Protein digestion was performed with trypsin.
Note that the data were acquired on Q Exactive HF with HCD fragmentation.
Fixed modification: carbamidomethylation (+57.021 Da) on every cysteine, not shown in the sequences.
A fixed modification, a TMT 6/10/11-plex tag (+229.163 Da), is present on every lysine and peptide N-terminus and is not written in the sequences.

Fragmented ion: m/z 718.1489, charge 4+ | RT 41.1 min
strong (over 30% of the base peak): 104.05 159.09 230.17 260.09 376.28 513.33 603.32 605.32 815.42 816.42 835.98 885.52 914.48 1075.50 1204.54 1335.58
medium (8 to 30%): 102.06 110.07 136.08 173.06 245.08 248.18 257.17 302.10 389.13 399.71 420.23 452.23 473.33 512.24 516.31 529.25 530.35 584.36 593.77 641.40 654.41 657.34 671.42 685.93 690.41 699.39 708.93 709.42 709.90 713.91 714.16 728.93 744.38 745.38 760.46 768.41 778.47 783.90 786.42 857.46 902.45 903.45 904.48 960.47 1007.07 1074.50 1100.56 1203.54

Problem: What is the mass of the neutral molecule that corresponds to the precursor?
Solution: 2868.566 Da; that is (m/z − 1.00728) times 4.

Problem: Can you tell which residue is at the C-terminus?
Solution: Lysine, K.

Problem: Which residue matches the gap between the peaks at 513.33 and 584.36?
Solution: The gap equals 71.03 and corresponds to alanine (A), which has a residue mass of 71.04.

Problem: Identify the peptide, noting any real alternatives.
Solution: SPVADSAGWVDVDKETLQHK
Posterior probability: 99%

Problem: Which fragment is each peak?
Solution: y1 = 376.28, y2++ = 257.17, y3 = 641.40, y7++ = 671.42, y8++ = 728.93, y9++ = 778.47, y10++ = 835.98, y11++ = 885.52, y13++ = 1007.07, b3 = 513.33, b4 = 584.36, b5 = 699.39, b6 = 786.42, b7 = 857.46, b8 = 914.48, b9 = 1100.56, b6-H2O = 768.41, immonium E = 102.06, immonium H = 110.07, immonium W = 159.09, intact tag = 230.17

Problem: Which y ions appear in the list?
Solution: y1, y2, y3, y7, y8, y9, y10, y11 and y13.